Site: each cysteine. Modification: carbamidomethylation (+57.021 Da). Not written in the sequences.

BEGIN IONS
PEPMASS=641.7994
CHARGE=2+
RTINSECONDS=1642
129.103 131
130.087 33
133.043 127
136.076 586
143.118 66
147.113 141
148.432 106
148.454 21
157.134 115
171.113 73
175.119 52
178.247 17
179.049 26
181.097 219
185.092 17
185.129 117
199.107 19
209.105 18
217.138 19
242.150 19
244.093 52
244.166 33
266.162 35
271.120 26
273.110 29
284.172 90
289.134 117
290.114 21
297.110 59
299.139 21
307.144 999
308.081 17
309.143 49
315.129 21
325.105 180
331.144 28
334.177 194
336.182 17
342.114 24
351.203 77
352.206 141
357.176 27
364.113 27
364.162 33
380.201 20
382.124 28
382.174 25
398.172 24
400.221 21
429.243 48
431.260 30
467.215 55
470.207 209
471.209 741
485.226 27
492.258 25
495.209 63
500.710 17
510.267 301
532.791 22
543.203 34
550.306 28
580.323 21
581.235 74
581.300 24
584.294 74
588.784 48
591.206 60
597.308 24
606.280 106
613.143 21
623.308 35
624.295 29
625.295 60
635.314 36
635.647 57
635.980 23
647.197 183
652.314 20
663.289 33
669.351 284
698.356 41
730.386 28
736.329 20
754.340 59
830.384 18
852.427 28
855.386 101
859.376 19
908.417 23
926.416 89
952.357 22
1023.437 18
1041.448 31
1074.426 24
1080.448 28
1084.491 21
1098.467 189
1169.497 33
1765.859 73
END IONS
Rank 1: LAGDATEDPEHK
P(correct): 99%
PTMs: none | Formula: C53H83N15O22 | Theoretical neutral mass: 1281.5837 Da | Intensity explained: 21% | Backbone bonds with an ion: 10 of 11 | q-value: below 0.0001 | Neutral mass: 1281.584 Da
Fragment assignments: [(129.10, "y1-H2O"), (130.09, "y1-NH3"), (147.11, "y1"), (157.13, "a2"), (185.13, "b2"), (242.15, "b3"), (266.16, "y2-H2O"), (284.17, "y2"), (357.18, "b4"), (492.26, "y4-H2O"), (510.27, "y4"), (625.30, "y5"), (736.33, "y6-H2O"), (754.34, "y6"), (855.39, "y7"), (908.42, "y8-H2O"), (926.42, "y8"), (1023.44, "y9-H2O"), (1041.45, "y9"), (1080.45, "y10-H2O"), (1098.47, "y10"), (1169.50, "y11")]

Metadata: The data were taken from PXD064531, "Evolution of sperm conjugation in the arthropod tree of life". Recorded for this sample: organism: Cuerna striata; material: spermatostyles (pooled from several males); extract: SDS-PAGE gel slice, in-gel tryptic digest; fraction: gel slice 2. Protease used: trypsin. Instrument = Orbitrap Fusion Lumos.